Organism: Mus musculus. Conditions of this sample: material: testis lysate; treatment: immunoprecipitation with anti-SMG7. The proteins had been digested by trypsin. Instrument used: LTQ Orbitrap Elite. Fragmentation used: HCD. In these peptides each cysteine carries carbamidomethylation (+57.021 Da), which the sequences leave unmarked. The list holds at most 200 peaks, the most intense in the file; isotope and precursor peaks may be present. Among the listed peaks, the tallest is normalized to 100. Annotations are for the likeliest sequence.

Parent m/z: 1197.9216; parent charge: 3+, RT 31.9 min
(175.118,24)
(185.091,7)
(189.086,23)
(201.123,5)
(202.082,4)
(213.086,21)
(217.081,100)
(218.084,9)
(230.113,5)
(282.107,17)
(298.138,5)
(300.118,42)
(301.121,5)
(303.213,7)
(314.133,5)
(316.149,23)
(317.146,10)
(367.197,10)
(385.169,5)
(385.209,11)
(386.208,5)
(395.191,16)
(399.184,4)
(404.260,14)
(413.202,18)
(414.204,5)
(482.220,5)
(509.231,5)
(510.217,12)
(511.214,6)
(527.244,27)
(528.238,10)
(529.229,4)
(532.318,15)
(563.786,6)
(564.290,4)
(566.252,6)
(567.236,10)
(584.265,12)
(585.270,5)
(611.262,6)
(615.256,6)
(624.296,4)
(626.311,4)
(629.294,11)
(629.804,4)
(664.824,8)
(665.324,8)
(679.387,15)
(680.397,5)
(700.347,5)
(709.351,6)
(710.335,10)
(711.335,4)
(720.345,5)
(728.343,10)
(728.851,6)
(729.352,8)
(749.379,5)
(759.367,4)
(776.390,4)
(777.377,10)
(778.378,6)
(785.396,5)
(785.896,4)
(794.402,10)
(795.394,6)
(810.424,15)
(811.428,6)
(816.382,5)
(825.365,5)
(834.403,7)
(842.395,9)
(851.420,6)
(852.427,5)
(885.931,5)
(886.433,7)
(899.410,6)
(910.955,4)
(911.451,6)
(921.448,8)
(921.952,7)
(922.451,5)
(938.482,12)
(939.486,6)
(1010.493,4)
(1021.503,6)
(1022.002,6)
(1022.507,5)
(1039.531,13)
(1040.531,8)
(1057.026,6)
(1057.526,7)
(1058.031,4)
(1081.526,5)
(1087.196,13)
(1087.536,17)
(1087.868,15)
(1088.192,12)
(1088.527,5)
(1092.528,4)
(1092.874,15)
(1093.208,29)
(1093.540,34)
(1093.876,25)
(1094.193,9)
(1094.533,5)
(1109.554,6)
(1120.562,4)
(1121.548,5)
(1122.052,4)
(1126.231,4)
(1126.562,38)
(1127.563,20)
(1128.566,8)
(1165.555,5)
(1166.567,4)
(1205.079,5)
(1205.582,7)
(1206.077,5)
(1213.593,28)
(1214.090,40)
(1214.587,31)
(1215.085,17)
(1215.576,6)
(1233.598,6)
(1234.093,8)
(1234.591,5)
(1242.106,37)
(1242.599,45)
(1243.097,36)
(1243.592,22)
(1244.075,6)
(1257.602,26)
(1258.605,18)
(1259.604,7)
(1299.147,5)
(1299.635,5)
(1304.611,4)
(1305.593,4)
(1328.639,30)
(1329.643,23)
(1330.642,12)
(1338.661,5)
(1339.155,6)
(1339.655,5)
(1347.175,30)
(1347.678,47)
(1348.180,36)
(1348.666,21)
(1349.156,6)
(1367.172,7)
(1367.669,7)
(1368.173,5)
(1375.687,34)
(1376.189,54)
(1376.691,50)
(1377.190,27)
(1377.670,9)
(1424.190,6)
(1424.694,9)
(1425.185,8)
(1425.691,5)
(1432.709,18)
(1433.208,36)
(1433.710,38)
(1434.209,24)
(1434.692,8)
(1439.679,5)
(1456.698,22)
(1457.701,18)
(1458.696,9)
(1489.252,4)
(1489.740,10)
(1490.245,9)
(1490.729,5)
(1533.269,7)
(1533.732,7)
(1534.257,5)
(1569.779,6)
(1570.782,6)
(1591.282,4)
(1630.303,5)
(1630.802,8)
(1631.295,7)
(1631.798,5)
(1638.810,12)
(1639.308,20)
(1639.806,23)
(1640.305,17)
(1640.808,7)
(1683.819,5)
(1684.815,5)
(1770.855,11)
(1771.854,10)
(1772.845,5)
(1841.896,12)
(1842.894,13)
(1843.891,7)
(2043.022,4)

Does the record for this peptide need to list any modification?
Modifications to report: none.

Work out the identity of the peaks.
175.118 y1 +R
303.213 y2 +K
404.260 y3 +T
532.318 y4 +Q
679.387 y5 +F
810.424 y6 +M
938.482 y7 +Q
1039.531 y8 +T
1126.562 y9 +S
563.786 y9++
1257.602 y10 +M
1328.639 y11 +A
664.824 y11++
1456.698 y12 +Q
1569.779 y13 +L
785.396 y13++
1683.819 y14 +N
1770.855 y15 +S
885.931 y15++
1841.896 y16 +A
921.448 y16++
1021.503 y18++ +SI
1057.026 y19++ +A
1121.548 y20++ +E
1213.593 y22++ +PS
1242.106 y23++ +G
1347.175 y25++ +PL
1375.687 y26++ +G
1432.709 y27++ +N
1489.252 y28++ +L
1638.810 y31++ +PDS
1092.874 y31+++
217.081 b2 +SE
316.149 b3 +V
413.202 b4 +P
615.256 b6 +DS
728.343 b7 +L
842.395 b8 +N
899.410 b9 +G
1109.554 b11 +PL
1439.679 y12-NH3
720.345 y12-NH3++
776.390 y13-H2O++
1205.079 y22-NH3++
1233.598 y23-NH3++
1338.661 y25-NH3++
1367.172 y26-NH3++
1424.190 y27-NH3++
298.138 b3-H2O
395.191 b4-H2O
510.217 b5-H2O
710.335 b7-H2O
825.365 b8-NH3
1092.528 b11-NH3
189.086 a2
385.209 a4
700.347 a7
185.091 PS internal
201.123 SL internal
202.082 SN internal
213.086 PD internal
230.113 TQ internal
282.107 PDS-H2O internal
300.118 PDS internal
314.133 PSE internal
317.146 STQ internal
385.169 PSEA internal
399.184 VPDS internal
527.244 PDSLN internal
584.265 PDSLNG internal
218.084 b2 isotope
301.121 PDS internal isotope
386.208 a4 isotope
414.204 b4 isotope
564.290 y9++ isotope
585.270 PDSLNG internal isotope
665.324 y11++ isotope
711.335 b7-H2O isotope
729.352 b7 isotope
785.896 y13++ isotope
811.428 y6 isotope
886.433 y15++ isotope
921.952 y16++ isotope
922.451 y16++ 2nd isotope
939.486 y7 isotope
1022.002 y18++ isotope
1022.507 y18++ 2nd isotope
1040.531 y8 isotope
1057.526 y19++ isotope
1058.031 y19++ 2nd isotope
1093.208 y31+++ isotope
1093.540 y31+++ 2nd isotope
1093.876 y31+++ 3rd isotope
1122.052 y20++ isotope
1127.563 y9 isotope
1128.566 y9 2nd isotope
1205.582 y22-NH3++ isotope
1206.077 y22-NH3++ 2nd isotope
1214.090 y22++ isotope
1214.587 y22++ 2nd isotope
1215.085 y22++ 3rd isotope
1234.093 y23-NH3++ isotope
1234.591 y23-NH3++ 2nd isotope
1242.599 y23++ isotope
1243.097 y23++ 2nd isotope
1243.592 y23++ 3rd isotope
1258.605 y10 isotope
1259.604 y10 2nd isotope
1329.643 y11 isotope
1330.642 y11 2nd isotope
1339.155 y25-NH3++ isotope
1339.655 y25-NH3++ 2nd isotope
1347.678 y25++ isotope
1348.180 y25++ 2nd isotope
1367.669 y26-NH3++ isotope
1368.173 y26-NH3++ 2nd isotope
1376.189 y26++ isotope
1376.691 y26++ 2nd isotope
1377.190 y26++ 3rd isotope
1424.694 y27-NH3++ isotope
1425.185 y27-NH3++ 2nd isotope
1425.691 y27-NH3++ 3rd isotope
1433.208 y27++ isotope
1433.710 y27++ 2nd isotope
1434.209 y27++ 3rd isotope
1457.701 y12 isotope
1458.696 y12 2nd isotope
1570.782 y13 isotope
1639.308 y31++ isotope
1639.806 y31++ 2nd isotope
1640.305 y31++ 3rd isotope
1684.815 y14 isotope
1771.854 y15 isotope
1772.845 y15 2nd isotope
1842.894 y16 isotope
1843.891 y16 2nd isotope

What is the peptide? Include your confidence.
SEVPDSLNGPLGPSEASIASNLQAMSTQMFQTKR - 99%